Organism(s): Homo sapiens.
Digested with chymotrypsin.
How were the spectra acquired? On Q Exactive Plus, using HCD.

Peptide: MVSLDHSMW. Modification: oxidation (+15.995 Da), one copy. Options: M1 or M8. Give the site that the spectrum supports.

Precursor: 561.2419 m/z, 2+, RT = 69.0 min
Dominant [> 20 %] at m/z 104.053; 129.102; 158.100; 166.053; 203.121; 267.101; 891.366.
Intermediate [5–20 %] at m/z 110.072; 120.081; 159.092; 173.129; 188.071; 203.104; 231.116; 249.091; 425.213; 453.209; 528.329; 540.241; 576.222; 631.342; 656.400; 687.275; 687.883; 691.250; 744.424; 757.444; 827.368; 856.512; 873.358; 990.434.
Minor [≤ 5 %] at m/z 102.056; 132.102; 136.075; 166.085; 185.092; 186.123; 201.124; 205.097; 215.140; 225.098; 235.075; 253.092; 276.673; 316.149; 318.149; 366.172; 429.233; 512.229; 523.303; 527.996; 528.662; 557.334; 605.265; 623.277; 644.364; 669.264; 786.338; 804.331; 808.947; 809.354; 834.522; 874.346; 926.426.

Localization to M8 is in line with b2 at 231.116, y4 at 576.222 and y7 at 891.366; localization to M1 is not. Site: M8. Peptide: MVSLDHSM[+15.9949]W.

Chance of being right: 99%
Identified fragments: a2 203.121 | y7 891.366 | M immonium 104.053 | b2 231.116 | y7-64 827.368 | internal SLDH 453.209 | y4 576.222 | H immonium 110.072 | y8 990.434 | W immonium 159.092 | y5 691.250 | y7-18 873.358 | y1 205.097 | y4-64 512.229 | y6 804.331 | b3 318.149 | internal SLD 316.149